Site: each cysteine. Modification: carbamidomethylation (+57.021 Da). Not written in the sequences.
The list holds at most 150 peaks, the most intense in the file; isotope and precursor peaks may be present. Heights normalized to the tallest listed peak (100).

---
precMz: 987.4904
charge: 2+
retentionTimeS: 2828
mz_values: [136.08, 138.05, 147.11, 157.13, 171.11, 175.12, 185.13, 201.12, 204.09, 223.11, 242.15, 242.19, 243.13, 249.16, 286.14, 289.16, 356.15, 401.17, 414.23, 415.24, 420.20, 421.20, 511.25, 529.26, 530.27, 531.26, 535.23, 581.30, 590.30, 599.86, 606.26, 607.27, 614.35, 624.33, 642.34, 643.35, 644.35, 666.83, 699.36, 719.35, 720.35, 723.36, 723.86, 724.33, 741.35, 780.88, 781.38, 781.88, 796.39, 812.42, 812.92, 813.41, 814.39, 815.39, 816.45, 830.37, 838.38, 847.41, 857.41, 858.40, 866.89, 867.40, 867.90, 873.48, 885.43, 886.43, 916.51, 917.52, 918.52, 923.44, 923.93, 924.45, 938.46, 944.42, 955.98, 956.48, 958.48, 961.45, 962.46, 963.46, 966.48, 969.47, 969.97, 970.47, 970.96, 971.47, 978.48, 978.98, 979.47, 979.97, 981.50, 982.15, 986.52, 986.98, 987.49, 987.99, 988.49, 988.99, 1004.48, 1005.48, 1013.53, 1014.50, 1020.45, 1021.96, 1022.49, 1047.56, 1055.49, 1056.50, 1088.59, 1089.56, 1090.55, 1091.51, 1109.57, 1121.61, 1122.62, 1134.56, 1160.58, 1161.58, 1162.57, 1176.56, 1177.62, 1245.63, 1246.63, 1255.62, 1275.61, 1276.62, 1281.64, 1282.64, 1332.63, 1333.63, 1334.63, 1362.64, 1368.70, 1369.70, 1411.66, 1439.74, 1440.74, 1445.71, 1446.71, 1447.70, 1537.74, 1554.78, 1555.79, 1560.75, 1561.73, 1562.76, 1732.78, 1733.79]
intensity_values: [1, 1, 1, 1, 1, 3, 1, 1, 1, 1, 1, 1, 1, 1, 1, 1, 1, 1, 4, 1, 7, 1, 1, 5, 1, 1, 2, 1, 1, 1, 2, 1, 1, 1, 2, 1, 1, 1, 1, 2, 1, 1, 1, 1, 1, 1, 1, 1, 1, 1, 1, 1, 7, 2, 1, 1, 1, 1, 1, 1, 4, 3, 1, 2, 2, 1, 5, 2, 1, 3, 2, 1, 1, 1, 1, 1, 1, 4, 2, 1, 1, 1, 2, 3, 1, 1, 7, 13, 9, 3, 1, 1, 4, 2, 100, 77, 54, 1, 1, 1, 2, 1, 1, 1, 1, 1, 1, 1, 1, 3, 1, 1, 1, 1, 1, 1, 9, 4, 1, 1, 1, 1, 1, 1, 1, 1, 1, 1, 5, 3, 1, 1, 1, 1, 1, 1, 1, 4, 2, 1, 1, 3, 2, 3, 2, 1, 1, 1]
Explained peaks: 175.12 -> y1 | 289.16 -> y2 | 420.20 -> y3 | 535.23 -> y4 | 606.26 -> y5 | 719.35 -> y6 | 847.41 -> y7 | 961.45 -> y8 | 1089.56 -> y9 | 1160.58 -> y10 | 1275.61 -> y11 | 1332.63 -> y12 | 666.83 -> y12++ | 1445.71 -> y13 | 723.36 -> y13++ | 1560.75 -> y14 | 780.88 -> y14++ | 1732.78 -> y16 | 866.89 -> y16++ | 923.44 -> y17++ | 242.19 -> b2 | 414.23 -> b4 | 529.26 -> b5 | 642.34 -> b6 | 699.36 -> b7 | 814.39 -> b8 | 885.43 -> b9 | 1013.53 -> b10 | 1255.62 -> b12 | 1368.70 -> b13 | 1439.74 -> b14 | 1554.78 -> b15 | 830.37 -> y7-NH3 | 944.42 -> y8-NH3 | 511.25 -> b5-H2O | 624.33 -> b6-H2O | 796.39 -> b8-H2O | 1109.57 -> b11-H2O | 1537.74 -> b15-NH3 | 978.48 -> prec-H2O++ | 978.98 -> prec-NH3++ | 987.49 -> prec++ | 157.13 -> internal LA-CO | 171.11 -> internal LG | 185.13 -> internal LA | 242.15 -> internal QL | 286.14 -> internal LGD | 401.17 -> internal LGDD | 415.24 -> b4 13C | 421.20 -> y3 13C | 530.27 -> b5 13C | 607.27 -> y5 13C | 643.35 -> b6 13C | 644.35 -> b6 13C2 | 720.35 -> y6 13C | 723.86 -> y13++ 13C | 781.38 -> y14++ 13C | 781.88 -> y14++ 13C2 | 815.39 -> b8 13C | 867.40 -> y16++ 13C | 867.90 -> y16++ 13C2 | 886.43 -> b9 13C | 923.93 -> y17++ 13C | 962.46 -> y8 13C | 963.46 -> y8 13C2 | 979.47 -> prec-NH3++ 13C | 979.97 -> prec-NH3++ 13C2 | 987.99 -> prec++ 13C | 988.49 -> prec++ 13C2 | 988.99 -> prec++ 13C3 | 1090.55 -> y9 13C | 1161.58 -> y10 13C | 1276.62 -> y11 13C | 1333.63 -> y12 13C | 1334.63 -> y12 13C2 | 1369.70 -> b13 13C | 1446.71 -> y13 13C | 1447.70 -> y13 13C2 | 1555.79 -> b15 13C | 1733.79 -> y16 13C
Rank 1: KLGDDLGDAKNQLADMNR
Confidence in the match: 99%
Also possible: nothing close
Modified residues: none | Formula: C80H136N26O30S | Theoretical neutral mass: 1972.9636 Da | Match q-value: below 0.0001 | Protein: Paramyosin (100114679, A0A7M7H8N9) | Taxon: Nasonia vitripennis

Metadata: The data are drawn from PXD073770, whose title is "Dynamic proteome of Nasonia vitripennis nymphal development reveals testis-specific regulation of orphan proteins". Sample origin: Nasonia vitripennis. The enzyme used for digestion was trypsin. Spectra were acquired on Q Exactive HF.